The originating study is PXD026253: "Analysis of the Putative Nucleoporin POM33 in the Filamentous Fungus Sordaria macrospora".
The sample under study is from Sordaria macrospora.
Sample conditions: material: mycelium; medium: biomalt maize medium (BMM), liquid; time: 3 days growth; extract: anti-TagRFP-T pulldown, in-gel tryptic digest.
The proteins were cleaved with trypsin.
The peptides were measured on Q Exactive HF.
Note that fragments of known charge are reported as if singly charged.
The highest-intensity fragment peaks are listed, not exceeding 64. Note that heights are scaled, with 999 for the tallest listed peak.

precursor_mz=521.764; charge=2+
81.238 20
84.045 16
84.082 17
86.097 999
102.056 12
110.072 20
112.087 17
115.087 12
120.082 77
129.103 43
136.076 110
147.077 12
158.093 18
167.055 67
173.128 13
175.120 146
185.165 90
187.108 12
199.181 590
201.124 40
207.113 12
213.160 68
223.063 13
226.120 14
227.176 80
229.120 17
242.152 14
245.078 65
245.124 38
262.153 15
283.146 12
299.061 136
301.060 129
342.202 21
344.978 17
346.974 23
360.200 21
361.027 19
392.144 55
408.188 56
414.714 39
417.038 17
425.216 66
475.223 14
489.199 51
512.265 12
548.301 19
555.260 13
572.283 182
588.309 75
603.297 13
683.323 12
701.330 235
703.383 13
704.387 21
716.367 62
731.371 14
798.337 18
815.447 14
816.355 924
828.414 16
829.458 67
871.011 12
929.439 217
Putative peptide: IIDEFYSR
Reliability: 0.99
Mods: none | Formula: C48H71N11O15 | Calculated monoisotopic mass: 1041.5131 Da | Share of listed intensity explained: 76% | Bond coverage: 7 of 7 | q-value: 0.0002 | Protein: Vacuolar proton pump subunit B (SMACR_06242, A0A8S8ZRD6) | Protein positions: 474-481
Assigned peaks:
ion	m/z
y1	175.120
y2	262.153
y3	425.216
y4	572.283
y5	701.330
y6	816.355
y7	929.439
b2	227.176
b3	342.202
y1-NH3	158.093
y2-NH3	245.124
y3-NH3	408.188
y4-NH3	555.260
y5-H2O	683.323
y6-H2O	798.337
a2	199.181
internal ID-CO	201.124
internal ID	229.120
internal DE	245.078
internal DEF	392.144
immonium E-H2O	84.045
immonium L/I	86.097
immonium E	102.056
immonium R-NH3	112.087
immonium F	120.082
immonium Y	136.076